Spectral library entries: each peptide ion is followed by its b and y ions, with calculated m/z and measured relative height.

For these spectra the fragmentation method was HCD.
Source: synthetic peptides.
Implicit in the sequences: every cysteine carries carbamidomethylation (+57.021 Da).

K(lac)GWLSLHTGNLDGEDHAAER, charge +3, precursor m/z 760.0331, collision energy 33
(175.119,32) y1+
(258.145,57) b2+
(292.151,16) y5++
(304.162,7) y2+
(349.664,9) y6++
(375.199,18) y3+
(442.696,30) y8++
(444.224,100) b3+
(446.236,37) y4+
(500.210,7) y9++
(556.752,6) y10++
(557.308,11) b4+
(583.295,70) y5+
(583.801,11) b10++
(642.284,8) y12++
(692.808,14) y13++
(698.322,18) y6+
(761.337,68) y14++
(817.880,13) y15++
(827.364,5) y7+
(861.396,40) y16++
(884.386,58) y8+
(894.483,6) b7+
(917.938,29) y17++
(999.413,39) y9+
(1010.977,17) y18++
(1039.488,26) y19++
(1112.497,14) y10+
(1166.595,8) b10+
(1226.540,8) y11+
(1283.561,34) y12+
(1384.609,41) y13+
(1394.706,6) b12+
(1521.668,9) y14+

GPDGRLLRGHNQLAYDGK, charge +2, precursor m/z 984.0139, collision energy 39
(147.113,7) y1+
(155.081,7) b2+
(204.134,45) y2+
(270.108,7) b3+
(319.161,33) y3+
(482.225,23) y4+
(483.231,19) b5+
(530.294,8) b10++
(553.262,25) y5+
(587.315,34) b11++
(651.345,19) b12++
(666.346,10) y6+
(707.887,14) b13++
(709.399,7) b7+
(743.405,13) b14++
(824.937,8) b15++
(849.463,52) y15++
(882.450,100) b16++
(910.961,11) b17++
(1102.528,8) y10+
(1484.797,7) y13+

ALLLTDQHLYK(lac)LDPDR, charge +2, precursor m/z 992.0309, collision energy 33
(175.119,24) y1+
(185.128,27) b2+
(290.146,1) y2+
(298.213,29) b3+
(387.199,100) y3+
(411.297,3) b4+
(502.226,7) y4+
(512.344,2) b5+
(614.820,3) y9++
(615.310,7) y5+
(627.371,1) b6+
(678.849,2) y10++
(736.362,2) y11++
(755.430,2) b7+
(786.886,6) y12++
(815.426,11) y6+
(843.428,8) y13++
(847.462,1) b14++
(892.489,10) b8+
(899.970,6) y14++
(956.512,1) y15++
(978.489,26) y7+
(1005.573,9) b9+
(1091.573,23) y8+
(1168.636,6) b10+
(1228.632,23) y9+
(1356.691,10) y10+
(1368.752,5) b11+
(1471.718,15) y11+
(1481.836,3) b12+
(1572.765,22) y12+
(1596.863,9) b13+
(1685.849,9) y13+
(1798.933,1) y14+
(1808.943,1) b15+

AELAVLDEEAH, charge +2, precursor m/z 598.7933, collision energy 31
(156.077,26) y1+
(201.087,92) b2+
(227.114,21) y2+
(314.171,72) b3+
(356.156,15) y3+
(385.208,46) b4+
(406.693,5) y7++
(484.277,14) b5+
(485.199,12) y4+
(600.226,40) y5+
(713.310,100) y6+
(812.378,70) y7+
(883.416,60) y8+
(996.500,24) y9+

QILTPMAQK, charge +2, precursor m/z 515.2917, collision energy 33
(147.113,20) y1+
(242.150,14) b2+
(275.171,10) y2+
(287.655,13) y5++
(338.178,3) y6++
(346.208,17) y3+
(355.234,3) b3+
(477.249,8) y4+
(574.302,100) y5+
(675.349,30) y6+
(788.433,43) y7+
(901.518,2) y8+